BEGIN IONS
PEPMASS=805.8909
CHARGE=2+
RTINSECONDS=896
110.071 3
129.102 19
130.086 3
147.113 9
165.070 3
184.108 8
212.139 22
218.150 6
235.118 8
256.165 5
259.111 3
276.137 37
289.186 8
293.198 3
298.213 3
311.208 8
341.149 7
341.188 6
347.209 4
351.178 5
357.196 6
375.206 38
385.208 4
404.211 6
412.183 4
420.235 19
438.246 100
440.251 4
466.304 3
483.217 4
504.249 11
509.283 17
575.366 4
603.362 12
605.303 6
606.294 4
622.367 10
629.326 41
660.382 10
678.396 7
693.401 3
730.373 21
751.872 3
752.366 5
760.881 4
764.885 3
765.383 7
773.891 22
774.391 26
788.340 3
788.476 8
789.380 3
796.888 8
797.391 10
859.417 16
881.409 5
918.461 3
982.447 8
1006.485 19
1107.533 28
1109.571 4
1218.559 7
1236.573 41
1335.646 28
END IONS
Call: M(+15.99)KVETFETPQDAAK (secure, 99%)
Molecular formula: C69H111N17O25S
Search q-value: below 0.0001
Species: Akkermansia muciniphila
Observed mass: 1609.767 Da
Order taken from the database: M1-K2, P9-Q10
Fragment assignments: {"129.10": "y1-18", "130.09": "y1-17", "147.11": "y1", "212.14": "b2-64", "218.15": "y2", "259.11": "b2-17", "276.14": "b2", "289.19": "y3", "311.21": "b3-64", "347.21": "a3", "357.20": "b3-18", "375.21": "b3", "404.21": "y4", "412.18": "int. PQDA", "440.25": "b4-64", "483.22": "b8-17^2", "504.25": "b4", "605.30": "b5", "629.33": "y6", "730.37": "y7", "752.37": "b6", "773.89": "prec-64^2", "774.39": "prec-64^2 13C", "796.89": "prec-18^2", "797.39": "prec-18^2 13C", "859.42": "y8", "881.41": "b7", "918.46": "b8-64", "982.45": "b8", "1006.49": "y9", "1107.53": "y10", "1218.56": "y11-18", "1236.57": "y11", "1335.65": "y12"}

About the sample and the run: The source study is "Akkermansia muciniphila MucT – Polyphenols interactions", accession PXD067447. Biological source: Akkermansia muciniphila ATCC BAA-835. The sample: strain: MucT (ATCC BAA-835); material: cells; medium: basal medium; treatment: vehicle control; time: 21 h. Enzyme: trypsin. Fragmentation by HCD; spectra measured on Orbitrap Exploris 480.